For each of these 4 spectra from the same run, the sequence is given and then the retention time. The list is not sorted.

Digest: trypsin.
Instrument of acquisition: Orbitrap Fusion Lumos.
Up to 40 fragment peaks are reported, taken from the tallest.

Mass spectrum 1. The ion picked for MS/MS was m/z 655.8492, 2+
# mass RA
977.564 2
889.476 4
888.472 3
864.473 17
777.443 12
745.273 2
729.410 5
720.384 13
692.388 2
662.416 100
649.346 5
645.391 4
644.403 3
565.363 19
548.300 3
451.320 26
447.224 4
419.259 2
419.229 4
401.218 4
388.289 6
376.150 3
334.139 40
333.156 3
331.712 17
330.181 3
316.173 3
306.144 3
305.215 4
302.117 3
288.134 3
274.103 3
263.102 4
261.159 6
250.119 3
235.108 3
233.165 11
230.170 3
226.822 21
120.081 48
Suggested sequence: ADFLSDPNK(tmtpro)
Confidence: 99%
Annotation: 120.081 is imm(F), 233.165 is int. FL-CO, 235.108 is int. DF-CO, 261.159 is int. FL, 263.102 is int. DF, 305.215 is tag ion, 306.144 is a3, 334.139 is b3, 419.229 is a4, 447.224 is b4, 451.320 is y1, 565.363 is y2, 644.403 is y3-H2O, 645.391 is y3-NH3, 662.416 is y3, 777.443 is y4, 864.473 is y5, 977.564 is y6
RT: 52.3 min

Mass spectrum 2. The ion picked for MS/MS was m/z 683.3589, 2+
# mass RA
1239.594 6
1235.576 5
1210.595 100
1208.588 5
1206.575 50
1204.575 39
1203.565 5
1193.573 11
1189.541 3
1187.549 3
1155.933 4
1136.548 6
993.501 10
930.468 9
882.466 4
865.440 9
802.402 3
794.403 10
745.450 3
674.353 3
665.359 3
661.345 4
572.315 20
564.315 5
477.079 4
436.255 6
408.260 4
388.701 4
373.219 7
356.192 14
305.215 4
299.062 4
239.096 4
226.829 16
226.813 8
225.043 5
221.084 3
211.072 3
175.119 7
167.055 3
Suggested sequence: (tmtpro)-MQTEAQPTR
Confidence: 99%
Annotation: 175.119 is y1, 305.215 is tag ion, 356.192 is y3-NH3, 373.219 is y3, 408.260 is a1, 436.255 is b1, 564.315 is b2, 572.315 is y5, 665.359 is b3, 674.353 is prec-H2O^2, 794.403 is b4, 802.402 is y7, 865.440 is b5, 930.468 is y8, 993.501 is b6
RT: 32.4 min

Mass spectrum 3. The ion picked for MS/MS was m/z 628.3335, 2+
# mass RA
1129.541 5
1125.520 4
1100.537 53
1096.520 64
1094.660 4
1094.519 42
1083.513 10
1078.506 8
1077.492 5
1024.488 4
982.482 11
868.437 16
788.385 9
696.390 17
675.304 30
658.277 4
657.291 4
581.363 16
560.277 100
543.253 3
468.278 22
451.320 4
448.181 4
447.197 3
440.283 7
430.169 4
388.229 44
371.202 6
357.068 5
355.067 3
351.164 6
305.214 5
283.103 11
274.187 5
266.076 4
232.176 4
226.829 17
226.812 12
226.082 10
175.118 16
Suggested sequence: (tmtpro)-YLN(deam)GDNVR
Confidence: 99%
Annotation: 175.118 is y1, 274.187 is y2, 305.214 is tag ion, 371.202 is y3-NH3, 388.229 is y3, 440.283 is a1, 468.278 is b1, 543.253 is y5-NH3, 560.277 is y5, 581.363 is b2, 657.291 is y6-H2O, 658.277 is y6-NH3, 675.304 is y6, 696.390 is b3, 788.385 is y7, 868.437 is b5, 982.482 is b6
RT: 45.5 min

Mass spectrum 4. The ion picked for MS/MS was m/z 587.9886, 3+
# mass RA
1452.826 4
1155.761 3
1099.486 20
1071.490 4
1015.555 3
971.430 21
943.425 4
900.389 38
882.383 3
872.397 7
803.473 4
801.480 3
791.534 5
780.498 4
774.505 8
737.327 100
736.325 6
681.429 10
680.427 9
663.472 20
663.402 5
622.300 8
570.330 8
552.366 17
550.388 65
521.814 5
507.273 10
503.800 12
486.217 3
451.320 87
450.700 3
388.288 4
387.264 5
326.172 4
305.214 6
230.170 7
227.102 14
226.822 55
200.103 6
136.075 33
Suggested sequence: (tmtpro)-SDN(deam)DYAQLVK(tmtpro)
Confidence: 99%
Annotation: 136.075 is imm(Y), 200.103 is int. AQ, 305.214 is tag ion, 451.320 is y1, 507.273 is b2, 550.388 is y2, 622.300 is b3, 663.472 is y3, 737.327 is b4, 774.505 is y4-NH3, 791.534 is y4, 872.397 is a5, 882.383 is b5-H2O, 900.389 is b5, 971.430 is b6, 1071.490 is a7, 1099.486 is b7
RT: 60.5 min